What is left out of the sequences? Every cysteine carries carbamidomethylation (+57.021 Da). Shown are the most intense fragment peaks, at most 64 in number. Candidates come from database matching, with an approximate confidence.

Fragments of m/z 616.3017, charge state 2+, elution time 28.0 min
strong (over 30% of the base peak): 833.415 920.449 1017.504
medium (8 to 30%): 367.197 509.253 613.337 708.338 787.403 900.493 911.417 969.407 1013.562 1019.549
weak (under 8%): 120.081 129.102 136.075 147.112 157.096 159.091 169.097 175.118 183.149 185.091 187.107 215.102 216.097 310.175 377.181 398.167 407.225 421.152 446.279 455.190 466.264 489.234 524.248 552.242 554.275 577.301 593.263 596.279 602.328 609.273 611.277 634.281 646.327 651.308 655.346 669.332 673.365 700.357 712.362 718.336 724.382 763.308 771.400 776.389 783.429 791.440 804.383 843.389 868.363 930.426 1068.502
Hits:
1) VDPSGYFVGYK [0.99]
Mods: none
Explained intensity: 55%
Bond coverage: 9 of 10
Measured neutral mass: 1230.589 Da
Fragment matches:
120.081 → imm(F)
129.102 → y(1)-H2O
136.075 → imm(Y)
147.112 → y(1)
157.096 → int VG
185.091 → int PS
187.107 → a(2)
215.102 → b(2)
310.175 → y(2)
367.197 → y(3)
455.190 → int SGYF
466.264 → y(4)
509.253 → y(9)^2
552.242 → int PSGYF
613.337 → y(5)
651.308 → int PSGYFV
776.389 → y(6)
833.415 → y(7)
920.449 → y(8)
1017.504 → y(9)

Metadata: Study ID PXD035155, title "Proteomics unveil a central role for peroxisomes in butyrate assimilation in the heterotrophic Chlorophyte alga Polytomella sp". Sample organism: Polytomella sp. SAG 198.80. Sample details: strain: SAG 198.80; material: cells; medium: HBP medium with butyrate (1 gC/L); time: exponential growth phase. Digestion enzyme: trypsin. Source instrument: Q Exactive HF.